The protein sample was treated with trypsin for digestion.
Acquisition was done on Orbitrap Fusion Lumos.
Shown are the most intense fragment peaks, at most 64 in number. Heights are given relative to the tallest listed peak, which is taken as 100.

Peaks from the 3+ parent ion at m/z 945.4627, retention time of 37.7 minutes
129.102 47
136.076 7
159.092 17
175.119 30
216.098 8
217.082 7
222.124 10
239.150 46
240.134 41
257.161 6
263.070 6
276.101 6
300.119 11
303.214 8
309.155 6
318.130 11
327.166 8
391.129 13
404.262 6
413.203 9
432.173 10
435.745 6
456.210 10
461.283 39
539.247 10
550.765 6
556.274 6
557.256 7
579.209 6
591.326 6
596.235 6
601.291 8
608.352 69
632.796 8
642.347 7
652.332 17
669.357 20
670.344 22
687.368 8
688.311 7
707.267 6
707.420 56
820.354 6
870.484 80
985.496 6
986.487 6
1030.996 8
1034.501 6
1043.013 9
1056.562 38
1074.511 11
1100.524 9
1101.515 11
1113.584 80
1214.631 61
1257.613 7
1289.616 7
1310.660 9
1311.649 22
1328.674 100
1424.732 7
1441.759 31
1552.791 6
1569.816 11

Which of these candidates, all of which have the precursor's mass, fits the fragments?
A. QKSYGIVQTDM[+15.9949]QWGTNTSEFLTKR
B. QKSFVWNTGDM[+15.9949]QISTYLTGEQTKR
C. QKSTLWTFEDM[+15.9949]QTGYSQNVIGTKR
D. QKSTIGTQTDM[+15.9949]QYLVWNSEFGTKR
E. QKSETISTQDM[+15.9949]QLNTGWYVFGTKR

E, namely QKSETISTQDM[+15.9949]QLNTGWYVFGTKR.

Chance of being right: 0.99
Peak labels: 136.076: Imm-Y | 159.092: Imm-W | 175.119: y1 | 216.098: int NT | 217.082: int SE | 239.150: b2-H2O | 240.134: b2-NH3 | 257.161: b2 | 263.070: int DM[+15.9949] | 276.101: int M[+15.9949]Q | 300.119: int SET-H2O | 303.214: y2 | 318.130: int SET | 327.166: b3-NH3 | 391.129: int QDM[+15.9949] | 404.262: y3 | 432.173: int STQD | 435.745: y7++ | 456.210: b4-NH3 | 461.283: y4 | 550.765: b10-H2O++ | 556.274: b5-H2O | 557.256: b5-NH3 | 591.326: y5-NH3 | 608.352: y5 | 669.357: b6-H2O | 670.344: b6-NH3 | 687.368: b6 | 688.311: b12-H2O++ | 707.420: y6 | 870.484: y7 | 985.496: b9-H2O | 986.487: b9-NH3 | 1030.996: y17++ | 1056.562: y8 | 1074.511: y18++ | 1100.524: b10-H2O | 1101.515: b10-NH3 | 1113.584: y9 | 1214.631: y10 | 1257.613: y22-CH4SO++ | 1289.616: y22++ | 1310.660: y11-H2O | 1311.649: y11-NH3 | 1328.674: y11 | 1424.732: y12-NH3 | 1441.759: y12 | 1552.791: y13-NH3 | 1569.816: y13